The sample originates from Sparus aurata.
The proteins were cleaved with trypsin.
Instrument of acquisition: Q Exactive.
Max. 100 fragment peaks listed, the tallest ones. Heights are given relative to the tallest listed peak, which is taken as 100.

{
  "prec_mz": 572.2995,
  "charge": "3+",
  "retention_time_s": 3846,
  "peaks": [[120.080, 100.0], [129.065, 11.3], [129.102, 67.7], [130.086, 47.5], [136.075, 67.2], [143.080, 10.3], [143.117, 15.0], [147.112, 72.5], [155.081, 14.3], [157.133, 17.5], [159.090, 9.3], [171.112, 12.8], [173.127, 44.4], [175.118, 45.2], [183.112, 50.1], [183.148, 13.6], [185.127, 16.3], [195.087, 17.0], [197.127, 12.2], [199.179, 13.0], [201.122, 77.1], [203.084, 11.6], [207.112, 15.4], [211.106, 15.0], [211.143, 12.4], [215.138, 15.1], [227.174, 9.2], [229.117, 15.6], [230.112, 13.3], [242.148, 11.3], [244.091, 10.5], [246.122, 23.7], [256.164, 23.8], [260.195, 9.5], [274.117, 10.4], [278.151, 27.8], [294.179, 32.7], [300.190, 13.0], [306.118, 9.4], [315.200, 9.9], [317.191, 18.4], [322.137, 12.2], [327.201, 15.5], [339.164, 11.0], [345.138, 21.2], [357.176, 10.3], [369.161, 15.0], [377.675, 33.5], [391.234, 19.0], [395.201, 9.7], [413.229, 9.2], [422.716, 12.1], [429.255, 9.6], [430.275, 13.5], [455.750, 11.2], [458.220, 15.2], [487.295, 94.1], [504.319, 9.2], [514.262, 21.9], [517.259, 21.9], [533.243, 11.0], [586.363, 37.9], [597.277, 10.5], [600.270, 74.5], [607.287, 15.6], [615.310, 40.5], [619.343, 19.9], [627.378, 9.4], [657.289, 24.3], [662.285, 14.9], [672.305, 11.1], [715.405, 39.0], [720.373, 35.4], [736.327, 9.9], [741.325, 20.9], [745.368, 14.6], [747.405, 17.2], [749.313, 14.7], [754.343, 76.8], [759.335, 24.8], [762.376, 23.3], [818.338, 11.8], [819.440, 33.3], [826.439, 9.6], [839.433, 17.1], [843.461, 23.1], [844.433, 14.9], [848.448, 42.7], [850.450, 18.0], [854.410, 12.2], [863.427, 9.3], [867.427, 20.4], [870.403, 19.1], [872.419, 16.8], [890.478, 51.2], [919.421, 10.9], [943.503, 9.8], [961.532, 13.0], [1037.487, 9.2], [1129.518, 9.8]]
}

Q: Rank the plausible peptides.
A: VASHYNSLQEVGLAAR, probability 0.99

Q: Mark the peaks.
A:
- 136.08: imm Y
- 143.12: a2
- 171.11: b2
- 175.12: y1
- 242.15: int GLA
- 256.16: int LAA
- 317.19: y3
- 395.20: b4
- 413.23: y8-H2O 2+
- 430.28: y4
- 458.22: int SLQE
- 487.30: y5
- 586.36: y6
- 672.31: b6
- 715.41: y7
- 720.37: y13-H2O 2+
- 741.33: b7-H2O
- 759.34: b7
- 762.38: b15-NH3 2+
- 826.44: y8-NH3
- 843.46: y8
- 854.41: b8-H2O
- 872.42: b8
- 1129.52: b10
Likely also present: EVQGHESSTFTGYFK, 3+, precursor 572.93. Ions: y1 147.11, b2 229.12, y2 294.18, b3 357.18, y4 514.26, y5 615.31, y7 863.43, y9 1037.49